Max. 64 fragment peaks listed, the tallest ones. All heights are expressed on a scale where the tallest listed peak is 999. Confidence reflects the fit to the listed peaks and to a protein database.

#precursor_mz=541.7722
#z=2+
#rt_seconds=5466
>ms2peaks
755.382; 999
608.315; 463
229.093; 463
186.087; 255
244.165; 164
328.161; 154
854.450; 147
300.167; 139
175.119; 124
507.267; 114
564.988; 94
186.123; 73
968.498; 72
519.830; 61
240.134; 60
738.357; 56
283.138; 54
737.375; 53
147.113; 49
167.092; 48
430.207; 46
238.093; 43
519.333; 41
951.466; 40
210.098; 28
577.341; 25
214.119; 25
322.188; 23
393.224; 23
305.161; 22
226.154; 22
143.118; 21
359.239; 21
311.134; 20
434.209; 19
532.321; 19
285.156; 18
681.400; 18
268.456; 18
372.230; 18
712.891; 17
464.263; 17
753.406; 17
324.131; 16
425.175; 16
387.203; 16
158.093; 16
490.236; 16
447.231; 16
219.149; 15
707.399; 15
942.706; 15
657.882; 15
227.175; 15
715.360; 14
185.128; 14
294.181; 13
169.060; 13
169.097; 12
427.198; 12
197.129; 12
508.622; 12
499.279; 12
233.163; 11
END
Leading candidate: [+43.0058]-ANVFTNAFR (99%)
Modifications: carbamylation on the N-terminus
Theoretical neutral mass: 1081.5305 Da
Species: Homo sapiens
Measured neutral mass: 1081.530 Da
Stretches of unproven order: none
Peaks accounted for: 175.119: y1 | 322.188: y2 | 393.224: y3 | 507.267: y4 | 608.315: y5 | 755.382: y6 | 854.450: y7 | 968.498: y8 | 229.093: b2 | 328.161: b3 | 158.093: y1-NH3 | 305.161: y2-NH3 | 490.236: y4-NH3 | 737.375: y6-H2O | 738.357: y6-NH3 | 951.466: y8-NH3 | 311.134: b3-NH3 | 300.167: a3 | 186.087: int NA | 186.123: int NV-CO | 214.119: int NV

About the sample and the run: Species of origin: Homo sapiens. The sample: strain: NB4; material: cells; medium: RPMI-1640; method: label-free nanoLC-MS/MS, Q Exactive, Top10 HCD. Peptide fragmentation: HCD.